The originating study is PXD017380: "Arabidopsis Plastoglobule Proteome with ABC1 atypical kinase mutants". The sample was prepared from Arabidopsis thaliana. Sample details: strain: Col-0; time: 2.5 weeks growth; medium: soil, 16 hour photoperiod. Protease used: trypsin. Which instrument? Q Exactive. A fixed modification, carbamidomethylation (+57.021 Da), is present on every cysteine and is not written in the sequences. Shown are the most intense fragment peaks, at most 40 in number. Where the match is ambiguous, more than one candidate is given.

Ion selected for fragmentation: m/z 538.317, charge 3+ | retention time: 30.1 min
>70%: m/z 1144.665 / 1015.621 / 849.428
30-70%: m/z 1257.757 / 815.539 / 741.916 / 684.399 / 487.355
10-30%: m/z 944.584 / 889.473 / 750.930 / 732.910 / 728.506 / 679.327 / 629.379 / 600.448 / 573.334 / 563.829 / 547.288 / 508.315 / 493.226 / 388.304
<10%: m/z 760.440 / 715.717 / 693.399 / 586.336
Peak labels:
m/z 600.448: y5
m/z 728.506: y6
m/z 815.539: y7
m/z 944.584: y8
m/z 1015.621: y9
m/z 508.315: y9++
m/z 1144.665: y10
m/z 1257.757: y11
m/z 629.379: y11++
m/z 563.829: y10-H2O++
m/z 684.399: y12-H2O++
m/z 741.916: y13-NH3++
Possible peptides:
1. INQLEAESQIVIKK 0.99
Modifications: none
Formula: C71H125N19O23
Share of listed intensity explained: 59%